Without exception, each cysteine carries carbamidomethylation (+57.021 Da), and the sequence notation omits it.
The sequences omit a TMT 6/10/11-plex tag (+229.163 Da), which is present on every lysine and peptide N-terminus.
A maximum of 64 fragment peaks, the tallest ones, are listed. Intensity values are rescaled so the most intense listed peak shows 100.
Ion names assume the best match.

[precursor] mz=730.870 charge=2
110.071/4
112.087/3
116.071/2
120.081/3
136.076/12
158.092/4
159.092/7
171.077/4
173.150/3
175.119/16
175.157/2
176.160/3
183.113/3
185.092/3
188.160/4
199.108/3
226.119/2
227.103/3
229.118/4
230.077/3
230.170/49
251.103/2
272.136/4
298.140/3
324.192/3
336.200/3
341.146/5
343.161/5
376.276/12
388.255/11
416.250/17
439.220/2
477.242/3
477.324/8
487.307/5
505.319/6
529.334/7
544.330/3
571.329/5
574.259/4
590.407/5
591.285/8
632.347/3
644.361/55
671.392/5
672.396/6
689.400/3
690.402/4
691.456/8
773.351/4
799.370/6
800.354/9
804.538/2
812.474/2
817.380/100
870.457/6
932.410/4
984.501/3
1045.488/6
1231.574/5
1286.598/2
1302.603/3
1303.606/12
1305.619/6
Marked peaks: 175.119 -> y1 | 477.242 -> y4 | 591.285 -> y5 | 817.380 -> y7 | 932.410 -> y8 | 1045.488 -> y9 | 416.250 -> b1 | 529.334 -> b2 | 644.361 -> b3 | 870.457 -> b5 | 984.501 -> b6 | 158.092 -> y1-NH3 | 272.136 -> y2-NH3 | 574.259 -> y5-NH3 | 799.370 -> y7-H2O | 800.354 -> y7-NH3 | 388.255 -> a1 | 199.108 -> PE-CO internal | 227.103 -> PE internal | 229.118 -> LD internal | 341.146 -> PEN internal | 112.087 -> imm(R-NH3) | 159.092 -> imm(W) | 230.170 -> whole tag
Proposed peptide: WLDPENSTNR
Confidence: 0.99
PTMs: only the fixed ones
Molecular formula: C60[13C]4H98N17[15N]O21
Monoisotopic mass: 1459.7258 Da
Intensity explained: 66%
Taxon: Homo sapiens
Order not shown by the fragments: P4-E5, S7-N9

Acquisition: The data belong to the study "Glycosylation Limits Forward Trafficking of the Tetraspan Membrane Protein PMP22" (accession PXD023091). Sample origin: Homo sapiens. Conditions of this sample: strain: HEK293; material: cell lysate; treatment: anti-myc co-immunoprecipitation (PMP22 bait); extract: anti-myc immunoprecipitate; method: TMT 6-plex, MudPIT LC-MS/MS. Protease for the digest: trypsin. For these spectra the fragmentation method was HCD.